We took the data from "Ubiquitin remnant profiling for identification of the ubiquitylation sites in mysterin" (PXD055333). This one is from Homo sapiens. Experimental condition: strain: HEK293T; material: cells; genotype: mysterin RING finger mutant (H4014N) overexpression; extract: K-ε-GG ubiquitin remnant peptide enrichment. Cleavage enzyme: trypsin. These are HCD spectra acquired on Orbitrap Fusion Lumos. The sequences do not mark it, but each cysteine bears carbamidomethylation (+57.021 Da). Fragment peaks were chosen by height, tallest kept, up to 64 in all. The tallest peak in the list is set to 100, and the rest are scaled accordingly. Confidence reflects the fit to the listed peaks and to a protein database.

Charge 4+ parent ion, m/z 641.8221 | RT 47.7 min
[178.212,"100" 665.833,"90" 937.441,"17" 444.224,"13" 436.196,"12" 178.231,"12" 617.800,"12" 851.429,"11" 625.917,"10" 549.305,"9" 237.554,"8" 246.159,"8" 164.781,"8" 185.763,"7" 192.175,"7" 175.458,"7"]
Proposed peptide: GVHGLVQGDEK(gg)PSTRPLQDTCR [60%]
Observed mass: 2563.259 Da
Fragment matches:
y3: 436.196
y11^3: 444.224
b11^2: 617.800
y11^2: 665.833
y13^2: 851.429
y15^2: 937.441